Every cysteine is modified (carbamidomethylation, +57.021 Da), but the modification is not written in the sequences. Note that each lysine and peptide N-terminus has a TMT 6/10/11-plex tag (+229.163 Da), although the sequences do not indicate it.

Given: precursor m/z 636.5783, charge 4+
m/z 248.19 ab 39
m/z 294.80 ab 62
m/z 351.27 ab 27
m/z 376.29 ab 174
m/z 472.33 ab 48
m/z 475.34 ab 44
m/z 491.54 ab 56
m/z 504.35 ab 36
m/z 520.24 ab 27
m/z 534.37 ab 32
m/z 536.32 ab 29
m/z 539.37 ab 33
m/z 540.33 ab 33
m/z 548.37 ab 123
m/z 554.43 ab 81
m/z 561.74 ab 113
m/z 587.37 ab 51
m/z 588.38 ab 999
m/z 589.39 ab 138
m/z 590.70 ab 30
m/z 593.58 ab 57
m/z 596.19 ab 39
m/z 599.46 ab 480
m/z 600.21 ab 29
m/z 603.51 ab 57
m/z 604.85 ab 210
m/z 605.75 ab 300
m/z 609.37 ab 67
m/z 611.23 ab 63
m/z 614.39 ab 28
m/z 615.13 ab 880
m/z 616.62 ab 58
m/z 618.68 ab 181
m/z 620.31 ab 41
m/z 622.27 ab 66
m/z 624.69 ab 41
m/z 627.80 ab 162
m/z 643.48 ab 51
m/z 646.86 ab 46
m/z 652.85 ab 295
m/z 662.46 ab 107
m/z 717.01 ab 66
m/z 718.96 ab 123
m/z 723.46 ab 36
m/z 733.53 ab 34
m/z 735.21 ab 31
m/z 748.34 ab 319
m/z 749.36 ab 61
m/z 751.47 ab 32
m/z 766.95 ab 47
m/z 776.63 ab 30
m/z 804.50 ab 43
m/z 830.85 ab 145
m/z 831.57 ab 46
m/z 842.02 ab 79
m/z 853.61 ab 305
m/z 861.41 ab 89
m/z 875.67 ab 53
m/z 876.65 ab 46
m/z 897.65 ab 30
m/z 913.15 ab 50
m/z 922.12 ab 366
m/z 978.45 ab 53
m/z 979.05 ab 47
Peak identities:
- 376.29: y1+
- 588.38: y3+
- 554.43: y8++
- 842.02: y13++
- 561.74: y13+++
- 599.46: y14+++
- 748.34: b5+
- 861.41: b6+
- 662.46: b10++
- 718.96: b11++
- 853.61: b14++
- 922.12: b15++
- 615.13: b15+++
- 978.45: b16++
- 652.85: b16+++
- 589.39: y3+ isotope
- 749.36: b5+ isotope
Candidates, best first:
- NSSDDIPNNHIPGDHIPDK (99%)
Modified residues: only the fixed ones
Formula: C103[13C]8H173N29[15N]2O37
Calculated monoisotopic mass: 2542.2818 Da
Error: +0.9 ppm
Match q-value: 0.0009
Measured neutral mass: 2542.284 Da
Order not fixed by the main ion series: N1-D5, P7-H10, P12-D14, P17-D18

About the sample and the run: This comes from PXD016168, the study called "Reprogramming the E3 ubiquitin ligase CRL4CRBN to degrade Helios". Organism of origin: Homo sapiens. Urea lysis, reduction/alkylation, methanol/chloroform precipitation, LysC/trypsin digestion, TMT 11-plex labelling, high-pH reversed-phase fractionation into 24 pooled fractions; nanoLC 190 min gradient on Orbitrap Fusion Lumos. Conditions of this sample: run type: fraction series; strain: Jurkat; material: cells; health: T-cell acute lymphoblastic leukemia cell line; time: 4 hours; tmt channels: vehicle (DMSO) x3, ALV1 1 µM, ALV2 1 µM; fraction: 10. The proteins were cleaved with trypsin. Instrument: Orbitrap Fusion Lumos, CID. The fragment scans are low resolution (about ±0.5 m/z).